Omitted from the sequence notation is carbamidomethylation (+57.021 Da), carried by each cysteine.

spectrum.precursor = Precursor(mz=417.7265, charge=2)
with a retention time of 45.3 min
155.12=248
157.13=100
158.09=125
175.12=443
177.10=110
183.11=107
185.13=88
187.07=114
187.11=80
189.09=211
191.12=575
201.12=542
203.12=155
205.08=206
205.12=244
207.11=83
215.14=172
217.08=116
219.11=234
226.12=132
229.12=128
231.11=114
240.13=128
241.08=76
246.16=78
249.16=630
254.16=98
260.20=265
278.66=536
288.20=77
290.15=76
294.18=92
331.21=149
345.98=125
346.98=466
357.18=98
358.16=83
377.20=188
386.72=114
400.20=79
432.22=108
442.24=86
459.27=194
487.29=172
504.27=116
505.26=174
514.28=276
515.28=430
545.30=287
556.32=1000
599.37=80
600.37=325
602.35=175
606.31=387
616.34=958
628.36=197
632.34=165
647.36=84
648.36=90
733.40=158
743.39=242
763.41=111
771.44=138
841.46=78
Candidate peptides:
1. AFALQER, probability 95%
Modified residues: none
Formula: C37H59N11O11
Calculated mass: 833.4396 Da
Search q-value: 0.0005
Protein: ADP-L-glycero-D-manno-heptose-6-epimerase (rfaD, O66675)
Location: 17-23
Annotation:
158.09: y1-NH3
175.12: y1
191.12: a2
219.11: b2
290.15: b3
432.22: y3
545.30: y4
616.34: y5
763.41: y6

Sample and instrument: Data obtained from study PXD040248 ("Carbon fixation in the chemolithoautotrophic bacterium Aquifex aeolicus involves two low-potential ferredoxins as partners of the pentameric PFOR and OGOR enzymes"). Organism of origin: Aquifex aeolicus. Sample details: strain: VF5; material: cells; medium: SME mineral medium with thiosulfate under H2/CO2; time: late exponential phase; extract: total protein extract (5% SDS), S-Trap digestion. Digestion protease: trypsin. The peptide ions were fragmented by HCD; the mass spectrometer was Q Exactive.